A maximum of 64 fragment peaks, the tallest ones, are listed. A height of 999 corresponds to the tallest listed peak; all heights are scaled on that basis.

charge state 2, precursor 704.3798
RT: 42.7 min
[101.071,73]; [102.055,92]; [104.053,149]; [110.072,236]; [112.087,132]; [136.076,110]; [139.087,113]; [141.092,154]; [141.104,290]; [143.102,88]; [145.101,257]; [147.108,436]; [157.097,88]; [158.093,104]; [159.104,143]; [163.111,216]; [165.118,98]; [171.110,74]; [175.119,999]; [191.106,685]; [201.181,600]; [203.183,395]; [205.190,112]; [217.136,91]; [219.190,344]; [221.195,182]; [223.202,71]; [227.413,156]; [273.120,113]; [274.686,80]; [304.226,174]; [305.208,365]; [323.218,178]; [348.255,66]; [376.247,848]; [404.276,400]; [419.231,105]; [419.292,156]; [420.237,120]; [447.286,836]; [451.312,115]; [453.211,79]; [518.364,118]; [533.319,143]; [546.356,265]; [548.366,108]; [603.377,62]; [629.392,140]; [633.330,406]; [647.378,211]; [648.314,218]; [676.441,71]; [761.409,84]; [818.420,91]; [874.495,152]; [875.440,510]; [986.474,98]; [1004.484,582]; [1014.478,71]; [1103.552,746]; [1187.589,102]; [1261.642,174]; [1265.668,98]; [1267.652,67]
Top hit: [+304.2054]-VEGGLGGMLDR (prob. 0.99)
Modified residues: an iTRAQ 8-plex tag on the N-terminus; Formula: C52[13C]7H102N17[15N]O19S; Calculated monoisotopic mass: 1406.7495 Da; Precursor error: -3.1 ppm; Bonds covered: 6 of 10; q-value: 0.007; Protein: Hydroxysteroid 17-beta dehydrogenase 1 (HSD17B1, A0A8C2P600); Residues: 505-515; Measured neutral mass: 1406.745 Da
Fragment ions: E immonium = 102.06, M immonium = 104.05, R-17 immonium = 112.09, y1-17 = 158.09, y1 = 175.12, y2-17 = 273.12, b2 = 533.32, y6 = 648.31, y8 = 818.42, b7 = 874.50, y9 = 875.44, y10-18 = 986.47, y10 = 1004.48

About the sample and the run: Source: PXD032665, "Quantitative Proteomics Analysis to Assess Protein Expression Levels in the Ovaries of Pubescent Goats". Sample origin: Capra hircus. Experimental condition: strain: Anhui white goat; material: ovary; itraq mix: prepubertal and pubertal ovaries. enzyme=trypsin. MS used: Q Exactive HF.